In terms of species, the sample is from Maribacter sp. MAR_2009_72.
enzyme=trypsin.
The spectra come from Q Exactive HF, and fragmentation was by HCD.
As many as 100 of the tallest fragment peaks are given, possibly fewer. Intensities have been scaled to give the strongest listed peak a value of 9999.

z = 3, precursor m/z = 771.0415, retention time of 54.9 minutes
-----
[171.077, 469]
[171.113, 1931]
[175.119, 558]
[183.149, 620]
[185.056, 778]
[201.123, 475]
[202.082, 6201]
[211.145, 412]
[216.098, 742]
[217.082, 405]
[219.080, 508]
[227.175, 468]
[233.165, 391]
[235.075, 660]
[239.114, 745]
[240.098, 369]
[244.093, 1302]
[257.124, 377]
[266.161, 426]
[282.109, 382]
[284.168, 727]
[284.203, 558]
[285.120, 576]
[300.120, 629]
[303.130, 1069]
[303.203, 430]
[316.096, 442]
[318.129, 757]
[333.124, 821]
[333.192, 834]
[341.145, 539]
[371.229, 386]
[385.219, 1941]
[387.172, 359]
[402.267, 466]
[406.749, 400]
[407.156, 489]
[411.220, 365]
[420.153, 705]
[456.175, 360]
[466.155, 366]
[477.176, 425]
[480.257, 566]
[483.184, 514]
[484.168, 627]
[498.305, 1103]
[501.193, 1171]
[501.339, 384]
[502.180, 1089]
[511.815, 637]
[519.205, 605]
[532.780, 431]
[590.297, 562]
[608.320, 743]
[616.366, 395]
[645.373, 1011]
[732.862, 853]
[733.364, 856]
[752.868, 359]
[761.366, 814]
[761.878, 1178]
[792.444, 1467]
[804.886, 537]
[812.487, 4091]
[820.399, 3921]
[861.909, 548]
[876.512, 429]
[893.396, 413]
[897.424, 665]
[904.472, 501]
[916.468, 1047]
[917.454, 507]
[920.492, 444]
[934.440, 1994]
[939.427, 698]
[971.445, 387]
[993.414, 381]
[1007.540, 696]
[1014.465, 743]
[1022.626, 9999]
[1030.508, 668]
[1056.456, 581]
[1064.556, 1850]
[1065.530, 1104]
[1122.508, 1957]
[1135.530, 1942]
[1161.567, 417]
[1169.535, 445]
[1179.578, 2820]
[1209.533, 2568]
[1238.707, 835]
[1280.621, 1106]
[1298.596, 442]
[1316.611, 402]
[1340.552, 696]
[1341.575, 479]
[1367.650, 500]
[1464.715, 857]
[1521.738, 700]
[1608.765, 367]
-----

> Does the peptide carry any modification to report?
Yep: oxidation on M5 and deamidation on N13.

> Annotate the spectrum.
ion	m/z
y2+ +HK	284.168
y3+ +T	385.219
y4+ +I	498.305
y5+ +F	645.373
y6+ +F	792.444
y7+ +Q	920.492
y8+ +S	1007.540
y9+ +G	1064.556
y9++	532.780
y10+ +N(deam)	1179.578
y10++	590.297
y11+ +T	1280.621
y12+ +S	1367.650
y13+ +P	1464.715
y13++	732.862
y14+ +G	1521.738
y14++	761.366
y15+ +S	1608.765
y15++	804.886
y16++ +N	861.909
y17++ +A	897.424
y19++ +SM(ox)	1014.465
b2+ +GI	171.113
b4+ +LS	371.229
y2-H2O+	266.161
y10-H2O+	1161.567
y14-NH3++	752.868
int. M(ox)AN	333.124
int. SM(ox)AN	420.153
y13++ isotope	733.364

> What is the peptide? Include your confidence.
GILSM(ox)ANSGPSTN(deam)GSQFFITHK - 99%

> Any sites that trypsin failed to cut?
No, none.

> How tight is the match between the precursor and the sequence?
Calculated m/z: 771.0390; error: +3.3 ppm.

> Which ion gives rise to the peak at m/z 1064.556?
Peak at m/z 1064.556, assigned y9+: the last 9 residues (GSQFFITHK), charge 1+.

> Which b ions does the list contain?
b2 and b4.